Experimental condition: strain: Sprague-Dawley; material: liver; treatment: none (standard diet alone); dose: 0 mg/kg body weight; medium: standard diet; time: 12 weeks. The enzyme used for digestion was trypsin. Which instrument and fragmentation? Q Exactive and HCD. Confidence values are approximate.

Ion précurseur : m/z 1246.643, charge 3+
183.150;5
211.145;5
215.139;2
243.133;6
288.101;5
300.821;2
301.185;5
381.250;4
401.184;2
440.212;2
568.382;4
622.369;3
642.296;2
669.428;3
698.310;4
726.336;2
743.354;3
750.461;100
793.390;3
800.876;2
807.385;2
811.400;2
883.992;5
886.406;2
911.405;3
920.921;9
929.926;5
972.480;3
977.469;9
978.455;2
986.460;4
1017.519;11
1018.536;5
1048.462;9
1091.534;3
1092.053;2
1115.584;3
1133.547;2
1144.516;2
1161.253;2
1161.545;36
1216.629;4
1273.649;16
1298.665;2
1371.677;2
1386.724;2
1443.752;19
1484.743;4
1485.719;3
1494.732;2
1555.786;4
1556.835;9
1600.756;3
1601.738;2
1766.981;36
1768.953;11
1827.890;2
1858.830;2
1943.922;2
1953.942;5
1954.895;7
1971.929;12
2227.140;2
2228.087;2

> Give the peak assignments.
  301.185 y3
  750.461 y7
  1115.584 y10
  1216.629 y11
  1273.649 y12
  1386.724 y13
  1443.752 y14
  1556.835 y15
  1766.981 y17
  883.992 y17++
  288.101 b2
  401.184 b3
  911.405 b8
  1048.462 b9
  1161.545 b10
  1371.677 b12
  1485.719 b13
  743.354 b13++
  1600.756 b14
  800.876 b14++
  886.406 b16++
  1858.830 b17
  929.926 b17++
  1971.929 b18
  986.460 b18++
  1091.534 b20++
  1494.732 b28++
  642.296 b6-H2O
  1144.516 b10-NH3
  920.921 b17-H2O++
  1953.942 b18-H2O
  1954.895 b18-NH3
  977.469 b18-H2O++
  1133.547 a10
  1943.922 a18
  183.150 internal IP-CO
  211.145 internal IP
  381.250 internal PIIG
  440.212 internal PLND

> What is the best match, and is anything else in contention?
{"[Acetyl]-MNLSTANHHIPLNDGNSIPIIGLGTYSDPRPVPGK": "99%"}

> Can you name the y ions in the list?
y3, y7, y10, y11, y12, y13, y14, y15 and y17.

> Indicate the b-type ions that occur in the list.
b2, b3, b8, b9, b10, b12, b13, b14, b16, b17, b18, b20 and b28.

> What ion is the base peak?
The m/z 750.461 peak is y7, meaning the last 7 residues (PRPVPGK), charge 1+.